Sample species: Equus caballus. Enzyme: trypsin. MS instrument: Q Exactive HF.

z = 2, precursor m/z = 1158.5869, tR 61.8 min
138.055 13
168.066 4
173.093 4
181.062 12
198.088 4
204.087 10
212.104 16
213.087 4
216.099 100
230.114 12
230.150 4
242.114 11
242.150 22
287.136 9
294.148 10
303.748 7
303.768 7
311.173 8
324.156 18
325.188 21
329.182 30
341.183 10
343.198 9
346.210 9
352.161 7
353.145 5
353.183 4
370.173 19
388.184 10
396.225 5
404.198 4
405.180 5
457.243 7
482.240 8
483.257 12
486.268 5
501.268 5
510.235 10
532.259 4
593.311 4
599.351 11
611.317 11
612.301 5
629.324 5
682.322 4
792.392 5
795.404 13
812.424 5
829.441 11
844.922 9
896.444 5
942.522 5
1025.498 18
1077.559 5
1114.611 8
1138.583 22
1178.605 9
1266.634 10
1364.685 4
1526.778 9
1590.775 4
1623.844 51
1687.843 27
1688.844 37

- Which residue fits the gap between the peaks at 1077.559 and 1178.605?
  The match is threonine (T): gap 101.046, residue mass 101.048.

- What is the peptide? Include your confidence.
  - SQLQTAPPEWTALTEIQQM[Oxidation]K [high]

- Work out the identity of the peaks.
  b2 (216.10), y14-CH4SO (1623.84), y14 isotope (1688.84), b3 (329.18), y14 (1687.84), LQT-H2O internal (325.19), PPE internal (324.16), y7-CH4SO (829.44), y5-CH4SO (599.35), b6-H2O (611.32), PPEW internal (510.24), y2 (294.15), y10 (1178.61), LQT internal (343.20), y13-CH4SO (1526.78), y10-CH4SO (1114.61), b3-H2O (311.17), b4 (457.24), y9 (1077.56), b6 (629.32), y4-CH4SO (486.27), y6 (792.39), y8-CH4SO (942.52), y3-NH3 (405.18), b6-NH3 (612.30), PPEWTA internal (682.32), y3-H2O (404.20), y11 (1364.69), y13 (1590.78), b2-H2O (198.09), y2-CH4SO (230.15)

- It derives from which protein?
  Fibrinogen A-alpha chain (O97641), residues 69 to 88; the same sequence is also encoded elsewhere (other genes: 1).

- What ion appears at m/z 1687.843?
  m/z 1687.843: y14, the last 14 residues (PPEWTALTEIQQMK), charge 1+.